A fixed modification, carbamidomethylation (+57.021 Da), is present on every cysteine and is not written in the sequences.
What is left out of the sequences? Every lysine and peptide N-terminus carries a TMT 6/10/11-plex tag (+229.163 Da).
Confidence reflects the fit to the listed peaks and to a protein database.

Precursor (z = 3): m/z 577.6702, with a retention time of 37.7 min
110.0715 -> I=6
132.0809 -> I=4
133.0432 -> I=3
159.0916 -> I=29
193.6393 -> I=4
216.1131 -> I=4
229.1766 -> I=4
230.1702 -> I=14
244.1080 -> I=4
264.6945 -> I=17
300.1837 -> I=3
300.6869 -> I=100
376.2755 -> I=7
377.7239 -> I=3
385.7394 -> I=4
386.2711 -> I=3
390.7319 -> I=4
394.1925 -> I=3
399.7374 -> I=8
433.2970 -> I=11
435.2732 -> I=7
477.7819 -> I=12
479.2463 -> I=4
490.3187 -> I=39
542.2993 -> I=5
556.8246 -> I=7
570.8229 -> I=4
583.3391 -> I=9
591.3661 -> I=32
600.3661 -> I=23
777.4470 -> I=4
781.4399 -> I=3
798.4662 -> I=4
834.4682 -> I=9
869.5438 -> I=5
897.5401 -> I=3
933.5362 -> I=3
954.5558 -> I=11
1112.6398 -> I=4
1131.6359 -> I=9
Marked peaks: 376.2755 y1 +K; 433.2970 y2 +G; 490.3187 y3 +G; 591.3661 y4 +T; 777.4470 y5 +W; 834.4682 y6 +G; 933.5362 y7 +V; 1131.6359 y9 +PT; 386.2711 b1 +R; 193.6393 b1²⁺; 600.3661 b3 +VD; 300.6869 b3²⁺; 798.4662 b5 +PT; 399.7374 b5²⁺; 897.5401 b6 +V; 954.5558 b7 +G; 477.7819 b7²⁺; 570.8229 b8²⁺ +W; 583.3391 b3-NH3; 781.4399 b5-NH3; 390.7319 b5-H2O²⁺; 869.5438 a6; 216.1131 int(GW-CO); 244.1080 int(GW); 159.0916 W immonium; 230.1702 cleaved tag
Peptide call: RVDPTVGWTGGK, almost certain
Modifications: only the fixed ones; Calculated mass: 1729.9881 Da; Mass error: +0.4 ppm; Matched intensity: 83%; Bond coverage: 9 of 11; Precursor neutral mass: 1729.989 Da; Order not fixed by the main ion series: V2-D3, P4-T5

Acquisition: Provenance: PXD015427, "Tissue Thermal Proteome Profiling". Sample: Rattus norvegicus. Proteolysis: trypsin. Recorded with HCD fragmentation (instrument: Q Exactive).